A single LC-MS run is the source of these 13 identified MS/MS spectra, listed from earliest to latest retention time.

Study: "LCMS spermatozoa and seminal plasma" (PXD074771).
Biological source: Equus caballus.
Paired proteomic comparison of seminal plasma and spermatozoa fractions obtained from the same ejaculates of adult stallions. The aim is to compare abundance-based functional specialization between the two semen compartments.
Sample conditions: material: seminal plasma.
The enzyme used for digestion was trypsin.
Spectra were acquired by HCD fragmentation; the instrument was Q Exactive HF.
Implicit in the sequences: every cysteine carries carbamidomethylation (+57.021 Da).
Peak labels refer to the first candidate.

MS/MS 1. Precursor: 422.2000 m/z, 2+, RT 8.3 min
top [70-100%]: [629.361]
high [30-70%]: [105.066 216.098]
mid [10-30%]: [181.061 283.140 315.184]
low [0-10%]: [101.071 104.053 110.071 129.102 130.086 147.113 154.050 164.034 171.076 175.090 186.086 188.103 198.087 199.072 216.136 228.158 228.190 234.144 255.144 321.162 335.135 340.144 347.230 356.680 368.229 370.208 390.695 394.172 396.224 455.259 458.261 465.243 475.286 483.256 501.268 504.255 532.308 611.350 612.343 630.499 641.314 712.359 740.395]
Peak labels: 147.11 (y1 +K) | 504.26 (y4 +WGN) | 641.31 (y5 +H) | 321.16 (y5++) | 356.68 (y6++ +A) | 340.14 (b3 +MAH) | 129.10 (y1-H2O) | 130.09 (y1-NH3) | 175.09 (a2) | 104.05 (immonium M) | 110.07 (immonium H)
Proposed sequence: MAHWGNK [0.90]
Mods: none

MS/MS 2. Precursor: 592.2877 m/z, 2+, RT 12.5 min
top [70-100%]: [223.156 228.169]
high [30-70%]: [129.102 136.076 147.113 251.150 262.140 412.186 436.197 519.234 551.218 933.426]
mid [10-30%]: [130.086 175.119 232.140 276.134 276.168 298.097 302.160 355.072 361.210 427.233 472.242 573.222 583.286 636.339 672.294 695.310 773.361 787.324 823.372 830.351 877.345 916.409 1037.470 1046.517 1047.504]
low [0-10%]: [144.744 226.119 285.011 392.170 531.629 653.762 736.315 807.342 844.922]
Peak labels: 147.11 (y1 +K) | 262.14 (y2 +D) | 361.21 (y3 +V) | 636.34 (y5 +FQ) | 933.43 (y7 +CH) | 1046.52 (y8 +I) | 251.15 (b2 +HI) | 695.31 (b5 +CHF) | 823.37 (b6 +Q) | 412.19 (b6++) | 1037.47 (b8 +VD) | 519.23 (b8++) | 129.10 (y1-H2O) | 130.09 (y1-NH3) | 472.24 (y4-NH3) | 916.41 (y7-NH3) | 223.16 (a2) | 583.29 (p-H2O++) | 276.13 (int. FQ) | 298.10 (int. CH) | 573.22 (int. CHFQ)
Proposed sequence: HICHFQVDK [0.99]
Mods: only the fixed ones

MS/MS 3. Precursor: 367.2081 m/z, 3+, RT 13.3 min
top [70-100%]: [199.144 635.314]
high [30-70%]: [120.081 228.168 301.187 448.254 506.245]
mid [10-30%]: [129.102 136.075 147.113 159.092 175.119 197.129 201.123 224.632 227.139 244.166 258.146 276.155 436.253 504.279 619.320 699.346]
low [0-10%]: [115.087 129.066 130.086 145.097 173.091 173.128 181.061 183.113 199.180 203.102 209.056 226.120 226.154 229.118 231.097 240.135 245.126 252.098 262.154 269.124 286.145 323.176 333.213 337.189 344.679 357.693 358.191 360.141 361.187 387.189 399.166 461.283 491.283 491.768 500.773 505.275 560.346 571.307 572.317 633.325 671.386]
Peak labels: 147.11 (y1 +K) | 244.17 (y2 +P) | 301.19 (y3 +G) | 572.32 (y5 +RD) | 671.39 (y6 +V) | 436.25 (y8++ +TV) | 500.77 (y9++ +E) | 229.12 (b2 +VE) | 129.10 (y1-H2O) | 130.09 (y1-NH3) | 226.15 (y2-H2O) | 227.14 (y2-NH3) | 491.77 (y9-H2O++) | 201.12 (a2)
Proposed sequence: VETVVRDGPK [0.99]
Mods: none

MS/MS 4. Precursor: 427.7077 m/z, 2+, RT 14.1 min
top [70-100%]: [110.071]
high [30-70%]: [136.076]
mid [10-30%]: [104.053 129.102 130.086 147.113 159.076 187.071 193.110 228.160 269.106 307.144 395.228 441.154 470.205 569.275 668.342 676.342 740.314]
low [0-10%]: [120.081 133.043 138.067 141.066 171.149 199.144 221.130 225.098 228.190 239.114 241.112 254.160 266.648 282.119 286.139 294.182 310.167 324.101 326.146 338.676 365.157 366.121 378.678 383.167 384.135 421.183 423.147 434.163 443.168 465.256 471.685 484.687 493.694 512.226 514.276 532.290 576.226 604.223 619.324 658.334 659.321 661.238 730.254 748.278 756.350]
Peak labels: 147.11 (y1 +K) | 307.14 (y2 +C) | 470.21 (y3 +Y) | 569.28 (y4 +V) | 668.34 (y5 +V) | 187.07 (b2 +GE) | 286.14 (b3 +V) | 129.10 (y1-H2O) | 130.09 (y1-NH3) | 159.08 (a2) | 133.04 (immonium C(cam)) | 136.08 (immonium Y)
Proposed sequence: GEVVYCK [0.99]
Mods: only the fixed ones

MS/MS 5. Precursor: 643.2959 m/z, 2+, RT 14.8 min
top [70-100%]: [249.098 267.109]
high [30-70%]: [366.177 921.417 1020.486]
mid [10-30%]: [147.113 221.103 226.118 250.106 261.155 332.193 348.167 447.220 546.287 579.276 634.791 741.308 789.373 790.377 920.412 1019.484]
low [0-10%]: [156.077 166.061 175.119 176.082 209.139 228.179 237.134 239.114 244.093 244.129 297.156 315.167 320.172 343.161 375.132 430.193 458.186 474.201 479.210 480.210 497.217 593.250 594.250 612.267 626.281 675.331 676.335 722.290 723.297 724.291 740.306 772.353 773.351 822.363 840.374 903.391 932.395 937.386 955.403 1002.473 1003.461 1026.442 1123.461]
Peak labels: 147.11 (y1 +K) | 261.16 (y2 +N) | 332.19 (y3 +A) | 447.22 (y4 +D) | 546.29 (y5 +V) | 675.33 (y6 +E) | 789.37 (y7 +N) | 920.41 (y8 +M) | 1019.48 (y9 +V) | 267.11 (b2 +EH) | 366.18 (b3 +V) | 497.22 (b4 +M) | 740.31 (b6 +NE) | 244.13 (y2-NH3) | 315.17 (y3-NH3) | 430.19 (y4-NH3) | 772.35 (y7-NH3) | 903.39 (y8-NH3) | 249.10 (b2-H2O) | 348.17 (b3-H2O) | 479.21 (b4-H2O) | 593.25 (b5-H2O) | 722.29 (b6-H2O) | 239.11 (a2) | 209.14 (int. HV-CO) | 237.13 (int. HV) | 244.09 (int. NE) | 343.16 (int. NEV) | 375.13 (int. MNE) | 458.19 (int. NEVD) | 474.20 (int. VMNE)
Proposed sequence: EHVMNEVDANK [0.99]
Mods: none

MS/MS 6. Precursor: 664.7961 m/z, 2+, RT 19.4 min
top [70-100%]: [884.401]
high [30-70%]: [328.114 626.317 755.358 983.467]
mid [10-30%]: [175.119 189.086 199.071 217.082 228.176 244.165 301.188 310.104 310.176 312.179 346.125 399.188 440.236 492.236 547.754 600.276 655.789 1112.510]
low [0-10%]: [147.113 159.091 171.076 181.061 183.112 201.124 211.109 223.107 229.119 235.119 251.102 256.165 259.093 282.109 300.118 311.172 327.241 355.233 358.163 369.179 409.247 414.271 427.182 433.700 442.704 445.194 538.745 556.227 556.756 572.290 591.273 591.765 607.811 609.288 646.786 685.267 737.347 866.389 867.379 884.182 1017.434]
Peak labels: 175.12 (y1 +R) | 312.18 (y2 +H) | 440.24 (y3 +Q) | 626.32 (y4 +W) | 755.36 (y5 +E) | 884.40 (y6 +E) | 442.70 (y6++) | 983.47 (y7 +V) | 492.24 (y7++) | 1112.51 (y8 +E) | 556.76 (y8++) | 600.28 (y9++ +S) | 217.08 (b2 +ES) | 346.13 (b3 +E) | 445.19 (b4 +V) | 609.29 (y4-NH3) | 737.35 (y5-H2O) | 369.18 (y5-H2O++) | 866.39 (y6-H2O) | 867.38 (y6-NH3) | 433.70 (y6-H2O++) | 547.75 (y8-H2O++) | 591.27 (y9-H2O++) | 591.77 (y9-NH3++) | 199.07 (b2-H2O) | 328.11 (b3-H2O) | 427.18 (b4-H2O) | 556.23 (b5-H2O) | 685.27 (b6-H2O) | 189.09 (a2) | 655.79 (p-H2O++) | 201.12 (int. EV-CO) | 211.11 (int. EV-H2O) | 229.12 (int. EV) | 259.09 (int. EE) | 358.16 (int. EVE) | 159.09 (immonium W)
Proposed sequence: ESEVEEWQHR [0.99]
Mods: none

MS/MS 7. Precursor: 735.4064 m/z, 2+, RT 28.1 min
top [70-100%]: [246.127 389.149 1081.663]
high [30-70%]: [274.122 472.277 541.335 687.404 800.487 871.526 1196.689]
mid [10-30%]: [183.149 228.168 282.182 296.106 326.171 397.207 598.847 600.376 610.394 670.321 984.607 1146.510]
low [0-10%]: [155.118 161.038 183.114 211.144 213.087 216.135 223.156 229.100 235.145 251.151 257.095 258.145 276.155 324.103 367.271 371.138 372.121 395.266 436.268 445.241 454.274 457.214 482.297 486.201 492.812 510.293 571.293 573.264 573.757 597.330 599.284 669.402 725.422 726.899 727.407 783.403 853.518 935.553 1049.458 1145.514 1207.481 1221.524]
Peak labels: 276.16 (y2 +EK) | 472.28 (y4 +PV) | 600.38 (y5 +K) | 687.40 (y6 +S) | 800.49 (y7 +I) | 871.53 (y8 +A) | 436.27 (y8++) | 984.61 (y9 +I) | 492.81 (y9++) | 1081.66 (y10 +P) | 541.34 (y10++) | 1196.69 (y11 +D) | 598.85 (y11++) | 274.12 (b2 +CL) | 389.15 (b3 +D) | 486.20 (b4 +P) | 599.28 (b5 +I) | 670.32 (b6 +A) | 783.40 (b7 +I) | 258.15 (y2-H2O) | 853.52 (y8-H2O) | 371.14 (b3-H2O) | 246.13 (a2) | 571.29 (a5) | 726.90 (p-NH3++) | 183.15 (int. PI-CO) | 211.14 (int. PI) | 213.09 (int. DP) | 216.14 (int. SK) | 282.18 (int. PIA) | 326.17 (int. LDP) | 395.27 (int. PIAI) | 397.21 (int. DPIA) | 482.30 (int. PIAIS) | 610.39 (int. PIAISK)
Proposed sequence: CLDPIAISKPVEK [0.99]
Mods: only the fixed ones

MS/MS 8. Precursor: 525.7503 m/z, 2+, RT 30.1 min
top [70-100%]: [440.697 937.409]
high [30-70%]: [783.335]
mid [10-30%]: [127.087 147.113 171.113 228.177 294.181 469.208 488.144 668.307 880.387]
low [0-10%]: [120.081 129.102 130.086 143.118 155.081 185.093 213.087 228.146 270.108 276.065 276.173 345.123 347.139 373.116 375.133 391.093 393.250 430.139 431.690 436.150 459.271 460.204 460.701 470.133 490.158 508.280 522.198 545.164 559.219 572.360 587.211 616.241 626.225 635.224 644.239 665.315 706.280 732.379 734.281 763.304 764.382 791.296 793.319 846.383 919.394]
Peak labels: 147.11 (y1 +K) | 294.18 (y2 +F) | 393.25 (y3 +V) | 508.28 (y4 +D) | 668.31 (y5 +C) | 783.34 (y6 +D) | 880.39 (y7 +P) | 440.70 (y7++) | 937.41 (y8 +G) | 469.21 (y8++) | 171.11 (b2 +IG) | 129.10 (y1-H2O) | 130.09 (y1-NH3) | 276.17 (y2-H2O) | 431.69 (y7-H2O++) | 919.39 (y8-H2O) | 460.20 (y8-H2O++) | 143.12 (a2) | 127.09 (int. GP-CO) | 155.08 (int. GP) | 185.09 (int. PD-CO) | 213.09 (int. PD) | 270.11 (int. GPD) | 276.07 (int. DC) | 373.12 (int. PDC) | 375.13 (int. CDV) | 391.09 (int. DCD) | 430.14 (int. GPDC) | 488.14 (int. PDCD) | 490.16 (int. DCDV) | 522.20 (int. CDVF) | 587.21 (int. PDCDV) | 734.28 (int. PDCDVF) | 120.08 (immonium F)
Proposed sequence: IGPDCDVFK [0.99]
Mods: only the fixed ones

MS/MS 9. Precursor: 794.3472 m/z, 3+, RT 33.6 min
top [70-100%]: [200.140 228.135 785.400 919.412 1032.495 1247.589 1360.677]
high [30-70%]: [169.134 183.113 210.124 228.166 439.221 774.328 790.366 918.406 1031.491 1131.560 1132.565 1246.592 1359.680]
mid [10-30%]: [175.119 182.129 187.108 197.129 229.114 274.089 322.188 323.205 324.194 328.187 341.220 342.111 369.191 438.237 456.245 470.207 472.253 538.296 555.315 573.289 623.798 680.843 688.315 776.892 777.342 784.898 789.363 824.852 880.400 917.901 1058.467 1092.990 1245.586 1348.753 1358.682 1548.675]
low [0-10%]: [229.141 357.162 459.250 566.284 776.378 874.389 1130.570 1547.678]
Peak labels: 342.11 (y2 +YC) | 470.21 (y3 +K) | 1058.47 (y8) | 774.33 (y12++) | 824.85 (y13++ +T) | 874.39 (y14++ +V) | 917.90 (y15++ +S) | 183.11 (b2-H2O) | 369.19 (b3-H2O) | 1092.99 (b18-H2O++)
Proposed sequence: ISWCSVTPNYDHHGAWKYC [0.90]
Mods: only the fixed ones
Probable second peptide in the scan: QVIDVLETDNHFR, charge 2, m/z 793.40; its peaks: 175.12 (y1) | 228.14 (b2) | 322.19 (y2) | 341.22 (b3) | 456.25 (b4) | 555.32 (b5) | 573.29 (y4) | 688.32 (y5) | 789.36 (y6) | 918.41 (y7) | 1031.49 (y8) | 1245.59 (y10)

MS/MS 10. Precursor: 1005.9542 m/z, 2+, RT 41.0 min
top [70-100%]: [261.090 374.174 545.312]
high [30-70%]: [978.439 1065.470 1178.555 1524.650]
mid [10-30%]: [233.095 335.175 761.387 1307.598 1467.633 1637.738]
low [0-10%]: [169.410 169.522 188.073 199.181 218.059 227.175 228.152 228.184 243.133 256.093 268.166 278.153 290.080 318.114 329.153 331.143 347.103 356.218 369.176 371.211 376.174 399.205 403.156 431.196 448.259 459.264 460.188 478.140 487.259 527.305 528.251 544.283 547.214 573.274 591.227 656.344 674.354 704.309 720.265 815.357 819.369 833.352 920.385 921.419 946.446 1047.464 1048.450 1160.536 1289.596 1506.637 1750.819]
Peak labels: 278.15 (y2 +MK) | 335.18 (y3 +G) | 448.26 (y4 +L) | 545.31 (y5 +P) | 674.35 (y6 +E) | 761.39 (y7 +S) | 921.42 (y8 +C) | 978.44 (y9 +G) | 1065.47 (y10 +S) | 1178.56 (y11 +L) | 1307.60 (y12 +E) | 1467.63 (y13 +C) | 1524.65 (y14 +G) | 1637.74 (y15 +L) | 819.37 (y15++) | 1750.82 (y16 +L) | 261.09 (b2 +ME) | 374.17 (b3 +L) | 487.26 (b4 +L) | 544.28 (b5 +G) | 704.31 (b6 +C) | 833.35 (b7 +E) | 946.45 (b8 +L) | 656.34 (y6-H2O) | 1047.46 (y10-H2O) | 1048.45 (y10-NH3) | 1160.54 (y11-H2O) | 1289.60 (y12-H2O) | 1506.64 (y14-H2O) | 233.10 (a2) | 459.26 (a4) | 199.18 (int. LL-CO) | 218.06 (int. GC) | 227.18 (int. LL) | 243.13 (int. EL) | 268.17 (int. PLG) | 290.08 (int. CE) | 331.14 (int. LGC) | 347.10 (int. GCE) | 356.22 (int. ELL) | 399.21 (int. PLGM) | 460.19 (int. LGCE)
Proposed sequence: MELLGCELSGCSEPLGMK [0.99]
Mods: only the fixed ones

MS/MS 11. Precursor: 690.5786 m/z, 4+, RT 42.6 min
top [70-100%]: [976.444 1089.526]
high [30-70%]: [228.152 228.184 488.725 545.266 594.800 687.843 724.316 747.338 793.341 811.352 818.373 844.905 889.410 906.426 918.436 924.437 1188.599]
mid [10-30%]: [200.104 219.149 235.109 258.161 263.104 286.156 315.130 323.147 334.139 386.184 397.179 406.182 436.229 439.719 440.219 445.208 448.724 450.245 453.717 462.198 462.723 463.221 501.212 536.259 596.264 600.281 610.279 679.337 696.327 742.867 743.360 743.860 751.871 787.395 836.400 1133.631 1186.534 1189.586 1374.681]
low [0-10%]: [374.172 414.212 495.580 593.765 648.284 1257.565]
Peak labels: 450.25 (y3 +FQR) | 610.28 (y4 +C) | 747.34 (y5 +H) | 374.17 (y5++) | 818.37 (y6 +A) | 889.41 (y7 +A) | 445.21 (y7++) | 976.44 (y8 +S) | 488.73 (y8++) | 1089.53 (y9 +I) | 545.27 (y9++) | 1188.60 (y10 +V) | 594.80 (y10++) | 1374.68 (y11 +W) | 687.84 (y11++) | 751.87 (y12++ +Q) | 787.40 (y13++ +A) | 844.91 (y14++ +D) | 918.44 (y15++ +F) | 679.34 (y17+++ +SL) | 323.15 (b3 +GQH) | 436.23 (b4 +I) | 596.26 (b5 +C) | 724.32 (b7 +GA) | 811.35 (b8 +S) | 406.18 (b8++) | 924.44 (b9 +L) | 462.72 (b9++) | 536.26 (b10++ +F) | 1186.53 (b11 +D) | 593.77 (b11++) | 1257.57 (b12 +A) | 286.16 (y2-NH3) | 742.87 (y12-H2O++) | 743.36 (y12-NH3++) | 836.40 (y14-NH3++) | 793.34 (b8-H2O) | 397.18 (b8-H2O++) | 906.43 (b9-H2O) | 453.72 (b9-H2O++) | 696.33 (a7) | 200.10 (int. AQ) | 235.11 (int. FD-CO) | 263.10 (int. FD) | 315.13 (int. DAQ) | 334.14 (int. FDA) | 386.18 (int. AQW) | 414.21 (int. QWV) | 462.20 (int. FDAQ) | 463.22 (int. SLFD) | 501.21 (int. DAQW) | 743.86 (y12-NH3++ isotope)
Proposed sequence: GQHICGASLFDAQWVISAAHCFQR [0.99]
Mods: only the fixed ones

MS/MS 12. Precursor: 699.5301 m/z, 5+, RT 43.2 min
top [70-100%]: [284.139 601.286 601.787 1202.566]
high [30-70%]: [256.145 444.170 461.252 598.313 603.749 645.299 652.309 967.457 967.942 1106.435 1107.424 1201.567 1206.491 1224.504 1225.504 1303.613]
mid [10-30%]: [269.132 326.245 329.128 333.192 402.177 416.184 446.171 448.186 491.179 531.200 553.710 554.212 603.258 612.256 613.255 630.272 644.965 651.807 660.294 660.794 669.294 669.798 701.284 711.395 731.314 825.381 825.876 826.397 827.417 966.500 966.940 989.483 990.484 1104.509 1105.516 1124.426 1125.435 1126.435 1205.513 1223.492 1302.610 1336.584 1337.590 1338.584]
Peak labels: 333.19 (y2 +WK) | 461.25 (y4 +GA) | 598.31 (y5 +H) | 711.40 (y6 +L) | 989.48 (y8 +YD) | 1104.51 (y9 +D) | 1201.57 (y10 +P) | 601.29 (y10++) | 1302.61 (y11 +T) | 651.81 (y11++) | 402.18 (b3 +TYH) | 1124.43 (b10) | 1223.49 (b11 +V) | 612.26 (b11++) | 1336.58 (b12 +L) | 553.71 (b10-H2O++) | 326.25 (int. VLL) | 444.17 (int. PWC) | 448.19 (int. CSVT) | 491.18 (int. PDYD) | 531.20 (int. PWCS) | 630.27 (int. PWCSV) | 731.31 (int. PWCSVT) | 601.79 (y10++ isotope) | 990.48 (y8 isotope) | 1125.44 (b10 isotope) | 1126.44 (b10 2nd isotope) | 1202.57 (y10 isotope) | 1224.50 (b11 isotope) | 1225.50 (b11 2nd isotope) | 1337.59 (b12 isotope) | 1338.58 (b12 2nd isotope)
Proposed sequence: TYHTCTTDGSVLLIPWCSVTPDYDLHGAWK [0.90]
Mods: only the fixed ones

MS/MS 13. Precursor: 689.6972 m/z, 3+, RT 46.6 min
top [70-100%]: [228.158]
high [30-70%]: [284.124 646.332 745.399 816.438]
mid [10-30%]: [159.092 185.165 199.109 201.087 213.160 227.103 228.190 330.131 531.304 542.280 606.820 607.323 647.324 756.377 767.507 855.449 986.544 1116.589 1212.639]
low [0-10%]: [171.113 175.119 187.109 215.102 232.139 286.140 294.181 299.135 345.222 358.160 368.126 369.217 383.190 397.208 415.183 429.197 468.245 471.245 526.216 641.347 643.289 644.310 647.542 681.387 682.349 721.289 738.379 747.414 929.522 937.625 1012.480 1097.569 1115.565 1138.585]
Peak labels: 175.12 (y1 +R) | 232.14 (y2 +G) | 345.22 (y3 +I) | 531.30 (y4 +W) | 646.33 (y5 +D) | 745.40 (y6 +V) | 816.44 (y7 +A) | 929.52 (y8 +L) | 986.54 (y9 +G) | 1212.64 (y11 +PE) | 606.82 (y11++) | 213.16 (b2 +LV) | 471.25 (b4 +EE) | 542.28 (b5 +A) | 641.35 (b6 +V) | 756.38 (b7 +D) | 855.45 (b8 +V) | 1097.57 (y10-H2O) | 185.17 (a2) | 171.11 (int. AV) | 187.11 (int. VD-CO) | 199.11 (int. PE-CO) | 201.09 (int. EA) | 215.10 (int. VD) | 227.10 (int. PE) | 284.12 (int. PEG) | 286.14 (int. AVD) | 330.13 (int. EEA) | 358.16 (int. VEE) | 383.19 (int. VPEG) | 397.21 (int. PEGL) | 415.18 (int. EAVD) | 429.20 (int. VEEA) | 468.25 (int. PEGLA) | 159.09 (immonium W) | 607.32 (y11++ isotope)
Proposed sequence: LVEEAVDVPEGLAVDWIGR [0.99]
Mods: none